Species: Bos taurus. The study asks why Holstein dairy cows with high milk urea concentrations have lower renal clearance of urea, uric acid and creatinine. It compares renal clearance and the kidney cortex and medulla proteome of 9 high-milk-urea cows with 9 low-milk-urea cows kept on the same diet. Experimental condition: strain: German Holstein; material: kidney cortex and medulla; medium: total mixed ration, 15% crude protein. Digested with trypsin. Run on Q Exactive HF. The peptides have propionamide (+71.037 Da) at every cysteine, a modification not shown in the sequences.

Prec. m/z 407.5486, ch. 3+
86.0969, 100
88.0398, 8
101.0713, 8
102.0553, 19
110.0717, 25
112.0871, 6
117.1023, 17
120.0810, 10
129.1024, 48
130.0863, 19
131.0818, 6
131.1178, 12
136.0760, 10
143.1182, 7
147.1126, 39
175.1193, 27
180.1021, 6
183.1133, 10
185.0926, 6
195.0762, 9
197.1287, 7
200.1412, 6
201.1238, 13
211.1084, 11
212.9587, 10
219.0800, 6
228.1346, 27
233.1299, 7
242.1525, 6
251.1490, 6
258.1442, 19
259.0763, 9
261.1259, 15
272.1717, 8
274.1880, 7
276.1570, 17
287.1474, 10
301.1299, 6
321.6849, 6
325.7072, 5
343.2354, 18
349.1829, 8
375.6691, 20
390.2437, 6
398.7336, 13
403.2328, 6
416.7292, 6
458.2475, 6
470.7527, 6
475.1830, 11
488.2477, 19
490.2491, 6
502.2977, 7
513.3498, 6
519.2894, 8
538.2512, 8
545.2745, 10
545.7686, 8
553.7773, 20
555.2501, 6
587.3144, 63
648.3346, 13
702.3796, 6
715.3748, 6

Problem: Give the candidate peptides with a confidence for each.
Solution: LQM(+15.99)AIEESKR
Certainty: firm, 99%

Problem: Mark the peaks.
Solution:
86.0969  imm L/I
175.1193  y1
102.0553  imm E
648.3346  y5
545.2745  y9-H2O²⁺
519.2894  y4
545.7686  y9-NH3²⁺
101.0713  imm Q
458.2475  y8-CH4SO²⁺
490.2491  y8²⁺
416.7292  y7²⁺
390.2437  y3
242.1525  b2
112.0871  imm R-NH3

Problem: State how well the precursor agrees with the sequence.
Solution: We calculate m/z 407.5483, so the error is +0.7 ppm.

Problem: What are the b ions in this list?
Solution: b2.

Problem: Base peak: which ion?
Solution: m/z 86.0969 is imm L/I: the immonium ion of leucine or isoleucine.